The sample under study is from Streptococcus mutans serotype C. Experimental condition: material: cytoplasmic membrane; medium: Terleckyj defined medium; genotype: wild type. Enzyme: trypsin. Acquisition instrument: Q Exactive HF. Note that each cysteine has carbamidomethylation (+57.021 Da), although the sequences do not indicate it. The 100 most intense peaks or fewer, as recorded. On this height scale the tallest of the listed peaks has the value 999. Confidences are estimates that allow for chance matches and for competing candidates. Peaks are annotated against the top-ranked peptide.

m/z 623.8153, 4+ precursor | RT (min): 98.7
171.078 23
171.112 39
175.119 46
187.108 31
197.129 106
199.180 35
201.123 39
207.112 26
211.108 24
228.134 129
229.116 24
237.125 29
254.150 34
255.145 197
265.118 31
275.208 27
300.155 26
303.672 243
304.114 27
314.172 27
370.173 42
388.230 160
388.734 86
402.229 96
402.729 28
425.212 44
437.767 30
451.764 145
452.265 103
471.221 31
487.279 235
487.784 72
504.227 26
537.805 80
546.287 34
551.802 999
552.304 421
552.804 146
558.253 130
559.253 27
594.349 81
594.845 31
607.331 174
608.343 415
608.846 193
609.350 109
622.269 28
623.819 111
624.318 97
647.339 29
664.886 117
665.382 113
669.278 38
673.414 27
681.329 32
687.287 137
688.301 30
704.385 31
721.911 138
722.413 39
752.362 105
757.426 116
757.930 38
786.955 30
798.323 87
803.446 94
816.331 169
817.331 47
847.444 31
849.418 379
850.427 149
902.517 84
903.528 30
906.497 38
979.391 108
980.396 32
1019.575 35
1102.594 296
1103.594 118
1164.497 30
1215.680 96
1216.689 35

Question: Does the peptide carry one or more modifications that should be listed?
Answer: No, nothing to report.

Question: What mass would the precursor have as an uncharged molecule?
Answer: That works out to 2491.232 Da: (m/z − 1.00728) × 4.

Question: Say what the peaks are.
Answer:
  255.145 y2 +VH
  370.173 y3 +D
  471.221 y4 +T
  558.253 y5 +S
  687.287 y6 +E
  816.331 y7 +E
  979.391 y8 +Y
  1164.497 y10 +NA
  314.172 b3 +DVV
  607.331 b5 +RH
  704.385 b6 +P
  803.446 b7 +V
  402.229 b7++
  902.517 b8 +V
  451.764 b8++
  487.279 b9++ +A
  1102.594 b10 +E
  551.802 b10++
  1215.680 b11 +I
  608.343 b11++
  664.886 b12++ +I
  721.911 b13++ +N
  757.426 b14++ +A
  669.278 y6-H2O
  798.323 y7-H2O
  187.108 a2
  623.819 prec++++
  171.112 internal VA
  197.129 internal PV
  228.134 internal IN
  300.155 internal VAE
  304.114 internal STD
  402.729 b7++ isotope
  452.265 b8++ isotope
  487.784 b9++ isotope
  552.304 b10++ isotope
  552.804 b10++ 2nd isotope
  559.253 y5 isotope
  608.846 b11++ isotope
  609.350 b11++ 2nd isotope
  665.382 b12++ isotope
  722.413 b13++ isotope
  757.930 b14++ isotope
  817.331 y7 isotope
  903.528 b8 isotope
  980.396 y8 isotope
  1103.594 b10 isotope
  1216.689 b11 isotope

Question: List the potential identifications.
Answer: DVVRHPVVAEIINAYEESTDVH, 99%
Probable co-eluting peptide: TYDLEVWIPAQNTYR [z=3] - y1 175.119, b2 265.118, b5 622.269, y5 681.329, y6 752.362, y7 849.418